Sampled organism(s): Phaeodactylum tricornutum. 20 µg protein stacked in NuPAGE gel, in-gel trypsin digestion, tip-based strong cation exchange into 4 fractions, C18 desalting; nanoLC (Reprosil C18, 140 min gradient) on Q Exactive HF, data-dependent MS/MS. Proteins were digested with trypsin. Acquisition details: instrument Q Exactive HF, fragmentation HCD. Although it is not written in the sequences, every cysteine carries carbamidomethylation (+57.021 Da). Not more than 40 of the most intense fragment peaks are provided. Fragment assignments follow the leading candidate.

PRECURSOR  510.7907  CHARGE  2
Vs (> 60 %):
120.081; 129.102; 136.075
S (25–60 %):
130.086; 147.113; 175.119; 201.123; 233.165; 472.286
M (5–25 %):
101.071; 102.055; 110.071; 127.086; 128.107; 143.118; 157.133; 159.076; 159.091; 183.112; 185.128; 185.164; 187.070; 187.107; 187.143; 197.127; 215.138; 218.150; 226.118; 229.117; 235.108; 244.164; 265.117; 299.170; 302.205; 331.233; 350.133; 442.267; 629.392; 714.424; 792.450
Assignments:
147.113  y1
218.150  y2
331.233  y3
629.392  y6
792.450  y7
229.117  b2
129.102  y1-H2O
130.086  y1-NH3
442.267  y4-NH3
201.123  a2
299.170  internal AVQ
350.133  internal DYA
101.071  imm Q
136.075  imm Y
Assignment: IDYAVQLAK (secure, 99%)
Modified residues: none; Formula: C47H77N11O14; Precursor error: +1.7 ppm; Intensity explained: 42%; Cleavages seen: 5 of 8; Species: Phaeodactylum tricornutum; Neutral mass: 1019.567 Da